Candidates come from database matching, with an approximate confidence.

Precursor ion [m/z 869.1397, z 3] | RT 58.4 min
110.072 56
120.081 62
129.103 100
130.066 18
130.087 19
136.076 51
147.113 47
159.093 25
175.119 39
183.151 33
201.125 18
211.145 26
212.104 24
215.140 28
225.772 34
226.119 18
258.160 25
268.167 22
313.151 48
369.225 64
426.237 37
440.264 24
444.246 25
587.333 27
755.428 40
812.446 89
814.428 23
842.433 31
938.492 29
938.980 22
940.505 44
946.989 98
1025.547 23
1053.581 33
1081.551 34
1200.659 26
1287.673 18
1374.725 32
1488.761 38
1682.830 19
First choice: ASATLLGVPLGHNSSFLQGPAFAPPR
Probability correct: 90%
Formula: C119H185N33O33 | Calculated mass: 2604.3813 Da | Error: +6.1 ppm | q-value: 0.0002 | Neutral mass: 2604.397 Da | Stretches of unproven order: A1-L5, L6-V8, P9-L10, G11-H12, P20-A21
Marked peaks:
110.072 56 immonium H
120.081 62 immonium F
129.103 100 ?
130.066 18 ?
130.087 19 ?
136.076 51 ?
147.113 47 ?
159.093 25 ?
175.119 39 y1+
183.151 33 PL-CO internal
201.125 18 ?
211.145 26 PL internal
212.104 24 b3-H2O+
215.140 28 TL internal
225.772 34 ?
226.119 18 GPA internal
258.160 25 ?
268.167 22 PLG internal
313.151 48 b4-H2O+
369.225 64 y3+
426.237 37 b5-H2O+
440.264 24 y4+
444.246 25 b5+
587.333 27 y5+
755.428 40 y7+
812.446 89 y8+
814.428 23 ?
842.433 31 ?
938.492 29 y18-NH3++
938.980 22 ?
940.505 44 y9+
946.989 98 y18++
1025.547 23 ?
1053.581 33 y10+
1081.551 34 ?
1200.659 26 y11+
1287.673 18 y12+
1374.725 32 y13+
1488.761 38 y14+
1682.830 19 y16+

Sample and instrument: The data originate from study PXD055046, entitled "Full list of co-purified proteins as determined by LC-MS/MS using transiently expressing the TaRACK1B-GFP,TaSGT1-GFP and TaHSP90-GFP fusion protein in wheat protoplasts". The sample originates from Triticum aestivum. Protoplasts harvested 16 h after transfection, lysed, immunoprecipitated on beads, glycine elution; SDS lysis, overnight trypsin digestion, C18 desalting; nanoLC (Easy nLC) Q Exactive LC-MS/MS, data-dependent acquisition. The sample: material: protoplasts; genotype: transient expression of TaSGT1-GFP; treatment: bait TaSGT1-GFP; time: 16 h after transfection; extract: immunoprecipitation eluate. The peptides result from digestion with trypsin. Fragmentation mode: HCD.